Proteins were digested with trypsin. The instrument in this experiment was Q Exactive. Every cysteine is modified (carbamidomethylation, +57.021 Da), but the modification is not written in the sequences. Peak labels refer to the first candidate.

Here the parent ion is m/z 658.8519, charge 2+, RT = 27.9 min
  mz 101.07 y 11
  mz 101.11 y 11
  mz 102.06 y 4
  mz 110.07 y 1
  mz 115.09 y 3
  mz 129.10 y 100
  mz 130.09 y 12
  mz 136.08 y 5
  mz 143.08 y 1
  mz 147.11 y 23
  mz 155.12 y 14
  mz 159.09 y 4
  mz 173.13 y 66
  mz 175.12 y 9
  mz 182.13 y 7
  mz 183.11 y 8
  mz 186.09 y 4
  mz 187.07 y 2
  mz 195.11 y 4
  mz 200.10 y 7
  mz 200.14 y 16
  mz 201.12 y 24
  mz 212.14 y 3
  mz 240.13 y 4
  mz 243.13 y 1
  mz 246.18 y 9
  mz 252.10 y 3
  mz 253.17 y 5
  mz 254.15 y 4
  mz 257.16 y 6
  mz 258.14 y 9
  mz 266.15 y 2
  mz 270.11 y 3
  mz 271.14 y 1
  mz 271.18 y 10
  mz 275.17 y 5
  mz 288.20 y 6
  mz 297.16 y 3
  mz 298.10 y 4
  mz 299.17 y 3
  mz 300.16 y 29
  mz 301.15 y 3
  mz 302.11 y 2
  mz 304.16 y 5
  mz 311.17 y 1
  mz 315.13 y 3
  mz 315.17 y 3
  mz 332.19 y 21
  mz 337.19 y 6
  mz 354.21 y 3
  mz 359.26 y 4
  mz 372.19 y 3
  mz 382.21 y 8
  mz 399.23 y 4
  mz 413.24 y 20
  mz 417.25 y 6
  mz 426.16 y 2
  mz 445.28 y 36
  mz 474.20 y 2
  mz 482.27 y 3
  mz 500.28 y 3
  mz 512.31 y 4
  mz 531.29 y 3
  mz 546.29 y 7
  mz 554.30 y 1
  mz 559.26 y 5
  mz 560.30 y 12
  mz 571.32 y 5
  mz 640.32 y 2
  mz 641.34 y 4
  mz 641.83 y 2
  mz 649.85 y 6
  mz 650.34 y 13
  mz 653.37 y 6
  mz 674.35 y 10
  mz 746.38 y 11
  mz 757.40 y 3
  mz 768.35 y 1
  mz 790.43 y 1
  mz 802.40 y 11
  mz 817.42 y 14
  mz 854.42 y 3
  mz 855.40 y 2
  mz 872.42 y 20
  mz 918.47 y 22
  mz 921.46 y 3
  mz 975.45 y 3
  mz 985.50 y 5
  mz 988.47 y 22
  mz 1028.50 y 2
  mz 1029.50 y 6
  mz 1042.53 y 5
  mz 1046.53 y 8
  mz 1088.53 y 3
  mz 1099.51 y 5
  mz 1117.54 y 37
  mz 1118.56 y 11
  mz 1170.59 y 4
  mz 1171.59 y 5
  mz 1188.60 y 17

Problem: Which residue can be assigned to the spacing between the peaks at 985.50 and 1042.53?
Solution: The spacing comes out at 57.03. That corresponds to glycine (G), residue mass 57.02.

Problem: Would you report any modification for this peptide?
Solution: No modification to report.

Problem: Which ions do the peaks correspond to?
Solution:
129.10  y(1)-18
445.28  y(4)
147.11  y(1)
918.47  y(8)
332.19  y(3)
872.42  b(8)
1188.60  y(11)
200.14  b(2)
817.42  y(7)
650.34  parent-17^2+
130.09  y(1)-17
560.30  y(5)
101.11  a(1)
746.38  y(6)
101.07  Imm-Q
271.18  b(3)
258.14  y(2)-17
183.11  b(2)-17
382.21  b(4)-17
1046.53  y(9)
182.13  b(2)-18
200.10  int. AQ
649.85  parent-18^2+
1029.50  y(9)-17
257.16  y(2)-18
985.50  b(9)
1042.53  b(10)
1171.59  b(11) isotope
571.32  b(6)
253.17  b(3)-18
275.17  y(2)
186.09  int. GQ
254.15  b(3)-17
1170.59  b(11)
159.09  Imm-W
757.40  b(7)
299.17  int. LGQ
315.17  y(3)-17
854.42  b(8)-18
482.27  b(5)-18
372.19  int. AAQT
500.28  b(5)
115.09  int. AA-28
474.20  int. TAWD
855.40  b(8)-17
302.11  int. WD
143.08  int. AA
554.30  b(6)-17

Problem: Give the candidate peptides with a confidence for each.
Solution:
1. KAAQTAWDLGQK (0.99)

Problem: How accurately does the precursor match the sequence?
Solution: Calculation gives m/z 658.8515, hence an error of +0.6 ppm.

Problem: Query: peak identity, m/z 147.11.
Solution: The ion y(1) accounts for m/z 147.11: the last residue (K), charge 1+.

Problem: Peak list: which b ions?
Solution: b2, b3, b5, b6, b7, b8, b9, b10 and b11.

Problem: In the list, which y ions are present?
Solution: y1, y2, y3, y4, y5, y6, y7, y8, y9 and y11.